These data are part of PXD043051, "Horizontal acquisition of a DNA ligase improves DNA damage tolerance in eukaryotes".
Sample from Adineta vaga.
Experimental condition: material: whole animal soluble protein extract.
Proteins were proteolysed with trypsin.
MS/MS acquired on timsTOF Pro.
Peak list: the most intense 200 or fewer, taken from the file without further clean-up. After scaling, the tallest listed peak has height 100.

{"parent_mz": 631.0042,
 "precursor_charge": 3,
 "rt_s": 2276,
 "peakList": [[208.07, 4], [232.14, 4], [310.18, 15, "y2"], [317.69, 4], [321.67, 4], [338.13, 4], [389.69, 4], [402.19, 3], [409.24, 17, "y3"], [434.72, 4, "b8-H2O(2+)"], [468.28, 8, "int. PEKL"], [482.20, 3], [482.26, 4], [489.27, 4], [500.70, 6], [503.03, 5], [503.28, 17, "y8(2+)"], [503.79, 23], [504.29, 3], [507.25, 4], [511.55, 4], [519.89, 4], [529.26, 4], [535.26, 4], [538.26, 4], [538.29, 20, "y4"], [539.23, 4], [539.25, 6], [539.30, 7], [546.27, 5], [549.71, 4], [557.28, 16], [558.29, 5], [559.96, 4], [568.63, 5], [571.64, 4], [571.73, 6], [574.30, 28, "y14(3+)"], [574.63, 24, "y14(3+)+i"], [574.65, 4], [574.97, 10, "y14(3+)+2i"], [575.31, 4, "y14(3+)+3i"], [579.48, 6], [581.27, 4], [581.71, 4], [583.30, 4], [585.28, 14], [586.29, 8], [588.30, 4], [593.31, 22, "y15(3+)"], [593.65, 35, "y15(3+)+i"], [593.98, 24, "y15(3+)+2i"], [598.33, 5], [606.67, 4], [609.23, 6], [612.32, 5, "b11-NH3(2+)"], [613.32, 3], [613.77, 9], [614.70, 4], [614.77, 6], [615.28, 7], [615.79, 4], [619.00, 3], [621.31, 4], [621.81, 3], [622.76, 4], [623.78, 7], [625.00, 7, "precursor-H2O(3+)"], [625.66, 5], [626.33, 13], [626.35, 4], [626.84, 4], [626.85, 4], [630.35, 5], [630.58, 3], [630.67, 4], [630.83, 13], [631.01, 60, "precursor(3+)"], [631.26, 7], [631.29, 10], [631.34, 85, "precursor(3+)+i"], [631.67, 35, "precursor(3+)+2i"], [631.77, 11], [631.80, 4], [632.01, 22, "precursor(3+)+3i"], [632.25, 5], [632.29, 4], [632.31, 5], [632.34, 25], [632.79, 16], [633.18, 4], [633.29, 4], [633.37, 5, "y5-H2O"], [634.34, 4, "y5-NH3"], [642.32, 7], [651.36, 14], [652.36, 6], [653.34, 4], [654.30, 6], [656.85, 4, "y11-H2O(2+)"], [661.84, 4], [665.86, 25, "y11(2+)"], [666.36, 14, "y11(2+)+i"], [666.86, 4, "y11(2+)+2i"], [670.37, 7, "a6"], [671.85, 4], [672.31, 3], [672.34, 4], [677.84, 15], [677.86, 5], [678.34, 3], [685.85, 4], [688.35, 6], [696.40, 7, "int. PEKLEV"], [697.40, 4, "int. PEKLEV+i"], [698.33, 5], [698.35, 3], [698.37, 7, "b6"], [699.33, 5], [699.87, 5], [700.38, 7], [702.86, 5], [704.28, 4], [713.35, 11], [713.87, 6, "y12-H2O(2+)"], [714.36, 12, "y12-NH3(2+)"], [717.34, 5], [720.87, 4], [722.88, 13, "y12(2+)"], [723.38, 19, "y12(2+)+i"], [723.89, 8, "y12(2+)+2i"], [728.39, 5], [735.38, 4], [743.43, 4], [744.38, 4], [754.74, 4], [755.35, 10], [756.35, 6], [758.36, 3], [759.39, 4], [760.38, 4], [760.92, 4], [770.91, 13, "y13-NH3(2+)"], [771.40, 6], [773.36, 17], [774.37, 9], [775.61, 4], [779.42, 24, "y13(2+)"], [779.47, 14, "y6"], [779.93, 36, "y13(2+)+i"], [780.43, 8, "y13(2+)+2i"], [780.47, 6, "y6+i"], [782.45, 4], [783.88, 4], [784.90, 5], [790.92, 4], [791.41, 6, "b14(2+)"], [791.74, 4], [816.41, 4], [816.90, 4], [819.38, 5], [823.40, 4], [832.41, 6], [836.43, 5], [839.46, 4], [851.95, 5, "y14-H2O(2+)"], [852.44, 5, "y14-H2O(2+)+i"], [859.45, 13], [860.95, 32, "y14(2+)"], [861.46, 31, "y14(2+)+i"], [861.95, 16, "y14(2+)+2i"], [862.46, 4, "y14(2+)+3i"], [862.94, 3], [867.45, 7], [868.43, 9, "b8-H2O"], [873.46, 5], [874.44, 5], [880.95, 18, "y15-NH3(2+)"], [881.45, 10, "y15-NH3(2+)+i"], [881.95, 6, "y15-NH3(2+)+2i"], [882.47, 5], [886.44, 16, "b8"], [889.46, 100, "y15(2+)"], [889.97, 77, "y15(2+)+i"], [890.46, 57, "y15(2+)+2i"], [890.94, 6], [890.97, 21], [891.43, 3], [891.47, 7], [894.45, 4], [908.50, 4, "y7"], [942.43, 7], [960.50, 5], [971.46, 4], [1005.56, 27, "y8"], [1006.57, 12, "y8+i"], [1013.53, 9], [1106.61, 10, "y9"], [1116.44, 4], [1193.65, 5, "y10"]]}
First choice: IGYLNHSTPEKLEVYK (0.99)
PTMs: none
Elemental formula: C87H135N21O26
Precursor error: +1.1 ppm
Backbone bonds with an ion: 13 of 15
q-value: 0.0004
Neutral mass: 1889.991 Da
Residues whose order the peaks leave open: K11-L12, Y15-K16